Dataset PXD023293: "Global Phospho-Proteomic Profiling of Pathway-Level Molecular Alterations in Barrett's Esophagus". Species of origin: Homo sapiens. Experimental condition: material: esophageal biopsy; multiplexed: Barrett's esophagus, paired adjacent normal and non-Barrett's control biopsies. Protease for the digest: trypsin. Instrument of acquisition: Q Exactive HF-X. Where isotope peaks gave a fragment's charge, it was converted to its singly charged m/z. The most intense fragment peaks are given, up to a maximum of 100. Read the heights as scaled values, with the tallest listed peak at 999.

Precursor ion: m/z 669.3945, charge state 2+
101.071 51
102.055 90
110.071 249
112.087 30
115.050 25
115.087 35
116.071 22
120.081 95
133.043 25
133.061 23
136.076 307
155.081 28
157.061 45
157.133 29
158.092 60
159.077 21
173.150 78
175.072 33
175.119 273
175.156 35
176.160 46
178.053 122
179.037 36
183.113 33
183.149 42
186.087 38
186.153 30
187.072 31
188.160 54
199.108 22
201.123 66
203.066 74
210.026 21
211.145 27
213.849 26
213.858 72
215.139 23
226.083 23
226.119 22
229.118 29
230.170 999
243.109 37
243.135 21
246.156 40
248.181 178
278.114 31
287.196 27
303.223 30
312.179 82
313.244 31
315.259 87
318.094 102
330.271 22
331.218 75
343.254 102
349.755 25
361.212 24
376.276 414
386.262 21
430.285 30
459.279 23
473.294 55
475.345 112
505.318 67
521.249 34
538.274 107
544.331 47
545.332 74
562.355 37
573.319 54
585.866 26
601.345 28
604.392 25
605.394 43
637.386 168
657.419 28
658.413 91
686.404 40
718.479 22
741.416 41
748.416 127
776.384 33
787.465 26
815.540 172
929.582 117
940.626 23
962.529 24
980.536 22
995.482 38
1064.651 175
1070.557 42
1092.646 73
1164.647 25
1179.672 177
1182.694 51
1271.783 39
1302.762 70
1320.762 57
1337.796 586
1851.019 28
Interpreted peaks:
ion	m/z
imm Q	101.071
imm E	102.055
imm F	120.081
tag ion	230.170
a1	303.223
b1	331.218
y1	376.276
b2	459.279
y2	505.318
b3	573.319
a4	658.413
b4	686.404
Plausible peptides:
#1 [TMT6plex]-TQNLFEK[TMT6plex] (probable)
Monoisotopic mass: 1336.7756 Da
Share of listed intensity explained: 26%
Backbone bonds with an ion: 6 of 6
Protein match: mRNA-decapping enzyme 1B (DCP1B, Q8IZD4)
Protein positions: 352-358
Species: Homo sapiens
Measured neutral mass: 1336.774 Da
Residues the ladder does not order: none